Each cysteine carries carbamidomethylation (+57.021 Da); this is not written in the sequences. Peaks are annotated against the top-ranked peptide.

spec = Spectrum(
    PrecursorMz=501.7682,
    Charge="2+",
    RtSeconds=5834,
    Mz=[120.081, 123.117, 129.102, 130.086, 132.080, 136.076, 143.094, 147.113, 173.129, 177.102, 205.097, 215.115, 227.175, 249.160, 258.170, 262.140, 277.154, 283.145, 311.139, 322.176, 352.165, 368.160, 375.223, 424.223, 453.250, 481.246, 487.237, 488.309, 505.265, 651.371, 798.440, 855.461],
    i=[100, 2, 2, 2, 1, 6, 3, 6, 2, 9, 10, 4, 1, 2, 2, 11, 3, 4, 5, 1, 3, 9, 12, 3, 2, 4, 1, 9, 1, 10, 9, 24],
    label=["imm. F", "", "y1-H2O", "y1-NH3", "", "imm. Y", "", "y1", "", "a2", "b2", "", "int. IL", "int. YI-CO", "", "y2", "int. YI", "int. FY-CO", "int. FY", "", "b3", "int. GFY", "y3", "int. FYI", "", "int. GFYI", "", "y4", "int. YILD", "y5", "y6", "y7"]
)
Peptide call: FGFYILDK
Estimated probability: 0.99
Mods: none; Molecular formula: C51H71N9O12; Precursor error: -0.4 ppm; Cleavages seen: 7 of 7; Protein: MATH domain-containing protein (RvY_07312-1, A0A1D1V1N6); Location: 165-172; Organism: Ramazzottius varieornatus; Neutral mass: 1001.522 Da; Residues the ladder does not order: none

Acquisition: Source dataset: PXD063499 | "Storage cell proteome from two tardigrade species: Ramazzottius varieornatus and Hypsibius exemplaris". The study's record names Ramazzottius varieornatus and Hypsibius exemplaris. Conditions of this sample: material: storage cells; treatment: starved 48 h. The digest was prepared with trypsin. Instrument used: Orbitrap Exploris 480. Fragmentation used: HCD.